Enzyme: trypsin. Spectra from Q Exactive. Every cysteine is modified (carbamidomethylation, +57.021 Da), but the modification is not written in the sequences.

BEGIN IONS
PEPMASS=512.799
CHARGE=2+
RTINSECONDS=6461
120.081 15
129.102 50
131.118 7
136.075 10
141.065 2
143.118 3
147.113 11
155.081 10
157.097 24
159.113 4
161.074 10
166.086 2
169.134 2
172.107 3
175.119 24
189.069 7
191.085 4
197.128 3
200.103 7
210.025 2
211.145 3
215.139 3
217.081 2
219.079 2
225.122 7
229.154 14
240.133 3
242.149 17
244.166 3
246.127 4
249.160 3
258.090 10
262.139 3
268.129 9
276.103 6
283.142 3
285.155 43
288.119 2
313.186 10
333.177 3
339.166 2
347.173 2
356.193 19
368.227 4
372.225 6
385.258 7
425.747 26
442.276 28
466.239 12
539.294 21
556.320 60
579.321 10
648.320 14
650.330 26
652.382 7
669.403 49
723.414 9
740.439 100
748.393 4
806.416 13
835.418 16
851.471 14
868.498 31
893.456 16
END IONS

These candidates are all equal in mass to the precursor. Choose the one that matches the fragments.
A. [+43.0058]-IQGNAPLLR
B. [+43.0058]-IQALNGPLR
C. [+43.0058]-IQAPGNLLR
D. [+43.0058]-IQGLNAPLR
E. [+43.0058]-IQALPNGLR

Answer: B

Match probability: 0.85
Assignments: 740.439: y7, 556.320: y5, 129.102: a1, 669.403: y6, 285.155: b2, 868.498: y8, 442.276: y4, 175.119: y1, 157.097: b1, 539.294: y5-NH3, 356.193: b3, 851.471: y8-NH3, 155.081: GP internal, 313.186: QAL internal, 723.414: y7-NH3, 268.129: b2-NH3, 385.258: y3, 200.103: QA internal, 652.382: y6-NH3, 368.227: y3-NH3, 172.107: QA-CO internal, 211.145: PL internal, 339.166: b3-NH3